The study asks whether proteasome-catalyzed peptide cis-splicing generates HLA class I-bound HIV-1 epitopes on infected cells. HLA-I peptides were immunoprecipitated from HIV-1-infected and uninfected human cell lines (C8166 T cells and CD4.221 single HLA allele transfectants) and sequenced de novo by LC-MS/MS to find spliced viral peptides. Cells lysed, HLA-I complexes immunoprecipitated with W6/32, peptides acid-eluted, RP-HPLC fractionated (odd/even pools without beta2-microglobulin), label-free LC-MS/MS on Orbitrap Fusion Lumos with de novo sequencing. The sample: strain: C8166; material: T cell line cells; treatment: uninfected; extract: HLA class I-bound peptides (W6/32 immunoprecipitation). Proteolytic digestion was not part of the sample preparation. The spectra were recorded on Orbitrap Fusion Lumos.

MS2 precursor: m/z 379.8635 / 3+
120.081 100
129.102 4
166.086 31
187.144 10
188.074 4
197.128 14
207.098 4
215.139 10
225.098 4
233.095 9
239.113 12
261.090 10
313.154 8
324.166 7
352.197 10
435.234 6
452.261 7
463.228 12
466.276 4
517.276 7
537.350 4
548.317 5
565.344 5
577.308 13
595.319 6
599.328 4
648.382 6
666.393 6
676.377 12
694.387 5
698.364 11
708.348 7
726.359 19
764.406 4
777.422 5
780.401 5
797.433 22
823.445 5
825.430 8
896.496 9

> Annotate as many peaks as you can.
166.086 is y1 +F, 313.154 is y2 +F, 764.406 is y6, 261.090 is b2 +ME, 726.359 is b6, 825.430 is b7 +V, 708.348 is b6-H2O, 233.095 is a2, 698.364 is a6, 797.433 is a7, 225.098 is int. SH, 324.166 is int. SHV, 452.261 is int. KSHV, 466.276 is int. IKSH, 120.081 is imm(F)

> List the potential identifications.
MEIKSHVFF [very high]